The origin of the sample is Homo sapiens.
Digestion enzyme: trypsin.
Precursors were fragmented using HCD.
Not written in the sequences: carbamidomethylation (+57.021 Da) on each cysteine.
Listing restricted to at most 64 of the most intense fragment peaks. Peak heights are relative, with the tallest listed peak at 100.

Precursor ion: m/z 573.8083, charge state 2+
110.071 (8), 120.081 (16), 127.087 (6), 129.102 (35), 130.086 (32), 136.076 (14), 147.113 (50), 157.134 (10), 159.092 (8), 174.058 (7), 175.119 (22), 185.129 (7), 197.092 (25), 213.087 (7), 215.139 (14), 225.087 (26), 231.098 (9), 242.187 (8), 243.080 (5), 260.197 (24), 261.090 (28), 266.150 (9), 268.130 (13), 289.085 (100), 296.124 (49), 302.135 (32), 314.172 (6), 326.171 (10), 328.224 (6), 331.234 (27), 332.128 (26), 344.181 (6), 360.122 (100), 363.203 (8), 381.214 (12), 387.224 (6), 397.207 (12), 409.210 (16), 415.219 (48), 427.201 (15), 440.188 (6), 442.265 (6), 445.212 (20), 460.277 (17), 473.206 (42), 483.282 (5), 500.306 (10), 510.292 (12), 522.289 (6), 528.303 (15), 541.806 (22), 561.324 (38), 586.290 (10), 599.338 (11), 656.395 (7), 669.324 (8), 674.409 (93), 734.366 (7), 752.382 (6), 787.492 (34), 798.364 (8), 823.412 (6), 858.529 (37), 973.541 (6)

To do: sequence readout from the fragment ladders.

Since the precursor at m/z 573.8083 has charge 2+, its neutral mass is 1145.602 Da.

y-ion ladder, read starting at the C-terminus, from H2O plus a proton (19.018):
y1 147.113: +128.095 = K
y2 260.197: +113.084 = L/I
y3 331.234: +71.037 = A
y4 460.277: +129.043 = E
y5 561.324: +101.047 = T
y6 674.409: +113.085 = L/I
y7 787.492: +113.083 = L/I
y8 858.529: +71.037 = A
End of the y ladder to MH+: 288.08 = a mass that would fit C(+57.02) + Q

Starting from a proton (1.007), the b series reads from the N-terminus:
b1 174.058: +173.051 = M with the terminal +42.01
b2 289.085: +115.027 = D
b3 360.122: +71.037 = A
b4 473.206: +113.084 = L/I
b5 586.290: +113.084 = L/I

matched_peptide = (ac)-MDAILTEAIK; calculated_mass = 1145.600 Da. The mass differences alone cannot distinguish L from I.

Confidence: 99%
Fragment matches: y1-H2O = 129.102, y1-NH3 = 130.086, y1 = 147.113, int. AI-CO = 157.134, b1 = 174.058, int. AI = 185.129, int. TE-H2O = 213.087, int. LT = 215.139, int. TE = 231.098, y2-H2O = 242.187, y2 = 260.197, a2 = 261.090, b2 = 289.085, int. TEA = 302.135, int. EAI = 314.172, int. LTE-H2O = 326.171, int. ILT = 328.224, y3 = 331.234, a3 = 332.128, int. LTE = 344.181, b3 = 360.122, int. LTEA = 415.219, y4-H2O = 442.265, a4 = 445.212, y4 = 460.277, b4 = 473.206, y5 = 561.324, b5 = 586.290, y6-H2O = 656.395, b6-H2O = 669.324, y6 = 674.409, y7 = 787.492, b7-H2O = 798.364, y8 = 858.529